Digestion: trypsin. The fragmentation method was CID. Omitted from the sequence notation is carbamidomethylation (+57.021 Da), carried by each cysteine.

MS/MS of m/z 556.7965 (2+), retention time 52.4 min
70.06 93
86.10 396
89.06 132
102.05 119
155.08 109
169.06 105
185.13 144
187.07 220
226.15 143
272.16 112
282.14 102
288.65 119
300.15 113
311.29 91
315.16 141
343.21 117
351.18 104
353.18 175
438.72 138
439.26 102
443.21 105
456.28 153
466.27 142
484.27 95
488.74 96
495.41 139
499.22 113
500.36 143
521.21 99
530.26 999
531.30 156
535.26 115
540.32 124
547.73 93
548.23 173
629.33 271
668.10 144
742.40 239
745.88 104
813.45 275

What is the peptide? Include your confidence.
1. EGIALVPEER, probability 90%

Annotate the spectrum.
[(70.06, "imm(P)"), (86.10, "imm(L/I)"), (102.05, "a1"), (169.06, "b2-H2O"), (185.13, "IA internal"), (187.07, "b2"), (272.16, "a3"), (282.14, "b3-H2O"), (300.15, "b3"), (315.16, "y5^2"), (353.18, "b4-H2O"), (456.28, "a5"), (466.27, "b5-H2O"), (484.27, "b5"), (530.26, "y4"), (629.33, "y5"), (742.40, "y6"), (813.45, "y7")]

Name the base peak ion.
The peak at m/z 530.26 is assigned to y4, which represents the last 4 residues (PEER), charge 1+.

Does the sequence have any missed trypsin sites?
No.

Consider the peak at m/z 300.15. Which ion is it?
The peak at m/z 300.15 comes from b3, that is, the first 3 residues (EGI), charge 1+.